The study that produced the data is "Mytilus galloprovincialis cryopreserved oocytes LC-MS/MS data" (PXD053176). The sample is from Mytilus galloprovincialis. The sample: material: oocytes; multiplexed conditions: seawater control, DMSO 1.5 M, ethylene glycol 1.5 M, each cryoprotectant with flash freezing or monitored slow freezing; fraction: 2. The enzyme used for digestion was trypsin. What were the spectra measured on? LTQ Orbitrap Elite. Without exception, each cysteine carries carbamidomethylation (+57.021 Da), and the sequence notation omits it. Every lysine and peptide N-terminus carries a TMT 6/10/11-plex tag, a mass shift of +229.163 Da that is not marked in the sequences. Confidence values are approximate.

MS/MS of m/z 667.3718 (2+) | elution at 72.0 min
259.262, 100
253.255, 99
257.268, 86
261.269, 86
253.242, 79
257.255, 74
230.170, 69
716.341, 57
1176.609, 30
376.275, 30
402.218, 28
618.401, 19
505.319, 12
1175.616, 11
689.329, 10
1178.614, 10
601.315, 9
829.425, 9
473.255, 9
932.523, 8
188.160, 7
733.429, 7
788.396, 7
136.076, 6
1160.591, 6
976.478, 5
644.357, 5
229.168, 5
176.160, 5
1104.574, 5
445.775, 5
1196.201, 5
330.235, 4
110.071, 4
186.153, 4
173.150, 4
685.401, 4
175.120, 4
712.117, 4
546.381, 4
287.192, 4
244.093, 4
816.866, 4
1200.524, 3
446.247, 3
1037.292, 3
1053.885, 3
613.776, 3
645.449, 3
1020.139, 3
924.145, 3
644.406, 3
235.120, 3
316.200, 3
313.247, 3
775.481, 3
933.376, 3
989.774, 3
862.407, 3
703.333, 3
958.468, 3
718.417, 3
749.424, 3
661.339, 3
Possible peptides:
#1 GDAQDIEK, probability 99%
Calculated mass: 1332.7291 Da; Mass error: -0.0 ppm; From protein: Chaperonin GroEL (MGAL_10B065034, A0A8B6GSX9); Observed mass: 1332.729 Da; Order not shown by the fragments: none
Fragment assignments:
259.262, 100 ?
253.255, 99 ?
257.268, 86 ?
261.269, 86 ?
253.242, 79 ?
257.255, 74 ?
230.170, 69 whole tag
716.341, 57 b5
1176.609, 30 ?
376.275, 30 y1
402.218, 28 b2
618.401, 19 y3
505.319, 12 y2
1175.616, 11 ?
689.329, 10 ?
1178.614, 10 ?
601.315, 9 b4
829.425, 9 b6
473.255, 9 b3
932.523, 8 y6
188.160, 7 ?
733.429, 7 y4
788.396, 7 ?
136.076, 6 ?
1160.591, 6 ?
976.478, 5 ?
644.357, 5 ?
229.168, 5 ?
176.160, 5 ?
1104.574, 5 ?
445.775, 5 ?
1196.201, 5 ?
330.235, 4 ?
110.071, 4 ?
186.153, 4 ?
173.150, 4 ?
685.401, 4 ?
175.120, 4 ?
712.117, 4 ?
546.381, 4 ?
287.192, 4 b1
244.093, 4 ?
816.866, 4 ?
1200.524, 3 ?
446.247, 3 ?
1037.292, 3 ?
1053.885, 3 ?
613.776, 3 ?
645.449, 3 ?
1020.139, 3 ?
924.145, 3 ?
644.406, 3 ?
235.120, 3 ?
316.200, 3 ?
313.247, 3 ?
775.481, 3 ?
933.376, 3 ?
989.774, 3 ?
862.407, 3 ?
703.333, 3 ?
958.468, 3 b7
718.417, 3 ?
749.424, 3 ?
661.339, 3 ?